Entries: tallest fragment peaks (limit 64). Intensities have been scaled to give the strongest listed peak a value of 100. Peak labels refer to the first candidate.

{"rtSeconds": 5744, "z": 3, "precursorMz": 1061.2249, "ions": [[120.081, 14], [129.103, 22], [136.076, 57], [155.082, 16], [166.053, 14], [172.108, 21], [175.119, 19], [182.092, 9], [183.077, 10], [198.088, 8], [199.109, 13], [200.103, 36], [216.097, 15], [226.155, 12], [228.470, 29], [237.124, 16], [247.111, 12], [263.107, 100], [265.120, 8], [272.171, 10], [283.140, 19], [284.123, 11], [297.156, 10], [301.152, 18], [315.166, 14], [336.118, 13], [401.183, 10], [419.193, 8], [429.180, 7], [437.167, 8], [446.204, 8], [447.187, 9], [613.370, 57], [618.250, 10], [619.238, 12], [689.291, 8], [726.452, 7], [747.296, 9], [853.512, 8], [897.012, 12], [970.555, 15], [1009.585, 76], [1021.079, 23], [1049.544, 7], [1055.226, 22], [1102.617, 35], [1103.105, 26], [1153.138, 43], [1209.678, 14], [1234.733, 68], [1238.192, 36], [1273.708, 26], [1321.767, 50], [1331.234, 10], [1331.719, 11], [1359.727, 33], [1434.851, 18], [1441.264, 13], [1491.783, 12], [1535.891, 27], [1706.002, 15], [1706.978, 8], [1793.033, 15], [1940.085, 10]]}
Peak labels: 175.12 is y1; 613.37 is y5; 726.45 is y6; 1009.59 is y8; 1234.73 is y10; 1321.77 is y11; 1434.85 is y12; 1535.89 is y13; 1706.00 is y15; 853.51 is y15++; 1793.03 is y16; 970.56 is y17++; 1021.08 is y18++; 1102.62 is y19++; 1153.14 is y20++; 1209.68 is y21++; 1238.19 is y22++; 1273.71 is y23++; 1359.73 is y25++; 1441.26 is y26++; 1491.78 is y27++; 200.10 is b2; 301.15 is b3; 182.09 is b2-H2O; 183.08 is b2-NH3; 283.14 is b3-H2O; 284.12 is b3-NH3; 446.20 is b4-H2O; 447.19 is b4-NH3; 618.25 is b6-H2O; 619.24 is b6-NH3; 689.29 is b7-H2O; 747.30 is b8-NH3; 172.11 is a2; 1055.23 is precursor-H2O+++; 226.16 is PK internal; 237.12 is TY-CO internal; 265.12 is TY internal; 336.12 is YGD internal; 437.17 is TYGD internal; 120.08 is imm. F; 136.08 is imm. Y
Call: QATYGDAGLTYTFSGLTLSPKPWIPVLER
Confidence: 99%
Mods: none; Calculated monoisotopic mass: 3180.6496 Da; Precursor mass error: +1.0 ppm; Backbone bonds with an ion: 20 of 28; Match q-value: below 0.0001; Protein match: DNA oxidative demethylase ALKBH2 (ALKBH2, Q6NS38); Observed mass: 3180.653 Da; Order not shown by the fragments: Q1-A2, G5-D6, G15-L16, P20-K21, P22-W23, P25-E28

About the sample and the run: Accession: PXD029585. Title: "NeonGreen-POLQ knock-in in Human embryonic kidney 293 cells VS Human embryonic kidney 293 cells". The analysed material came from Homo sapiens. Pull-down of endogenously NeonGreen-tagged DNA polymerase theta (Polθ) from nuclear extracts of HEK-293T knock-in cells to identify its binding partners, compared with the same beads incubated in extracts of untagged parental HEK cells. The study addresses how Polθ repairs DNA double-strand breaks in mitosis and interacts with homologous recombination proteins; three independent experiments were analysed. Sample details: strain: HEK-293T; material: nuclear extract; extract: mNeonGreen-Trap immunoprecipitation. Digestion was done with trypsin. Note that the data were acquired on Orbitrap Exploris 480 with HCD fragmentation.